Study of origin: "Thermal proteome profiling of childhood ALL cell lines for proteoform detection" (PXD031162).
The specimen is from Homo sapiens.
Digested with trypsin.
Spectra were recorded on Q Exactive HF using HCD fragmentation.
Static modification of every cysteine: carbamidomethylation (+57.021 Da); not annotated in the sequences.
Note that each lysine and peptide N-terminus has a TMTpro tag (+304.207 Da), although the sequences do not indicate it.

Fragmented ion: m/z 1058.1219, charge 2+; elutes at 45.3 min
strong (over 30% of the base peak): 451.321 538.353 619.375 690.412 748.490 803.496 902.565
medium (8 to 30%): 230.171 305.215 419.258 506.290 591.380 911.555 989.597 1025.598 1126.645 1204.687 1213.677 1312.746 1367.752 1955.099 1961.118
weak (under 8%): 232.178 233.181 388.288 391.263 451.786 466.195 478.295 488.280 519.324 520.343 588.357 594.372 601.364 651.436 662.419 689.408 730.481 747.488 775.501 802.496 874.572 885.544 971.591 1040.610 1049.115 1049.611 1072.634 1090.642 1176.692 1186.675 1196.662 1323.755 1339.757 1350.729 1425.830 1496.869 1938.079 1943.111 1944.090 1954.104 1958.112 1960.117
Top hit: NSIALVSTNYPLSK (0.99)
PTMs: only the fixed ones
Calculated monoisotopic mass: 2114.2233 Da
Bond coverage: 13 of 13
Taxon: Homo sapiens
Residues the ladder does not order: none
Fragment annotation: 305.215 -> cleaved tag | 391.263 -> a1 | 419.258 -> b1 | 451.321 -> y1 | 466.195 -> int(STNY) | 478.295 -> a2 | 488.280 -> b2-H2O | 506.290 -> b2 | 520.343 -> y2-H2O | 538.353 -> y2 | 591.380 -> a3 | 601.364 -> b3-H2O | 619.375 -> b3 | 651.436 -> y3 | 662.419 -> a4 | 690.412 -> b4 | 730.481 -> y4-H2O | 748.490 -> y4 | 775.501 -> a5 | 803.496 -> b5 | 874.572 -> a6 | 885.544 -> b6-NH3 | 902.565 -> b6 | 911.555 -> y5 | 971.591 -> b7-H2O | 989.597 -> b7 | 1025.598 -> y6 | 1049.115 -> parent-H2O++ | 1049.611 -> parent-NH3++ | 1072.634 -> b8-H2O | 1090.642 -> b8 | 1126.645 -> y7 | 1176.692 -> a9 | 1186.675 -> b9-H2O | 1204.687 -> b9 | 1213.677 -> y8 | 1312.746 -> y9 | 1339.757 -> a10 | 1350.729 -> b10-NH3 | 1367.752 -> b10 | 1425.830 -> y10 | 1496.869 -> y11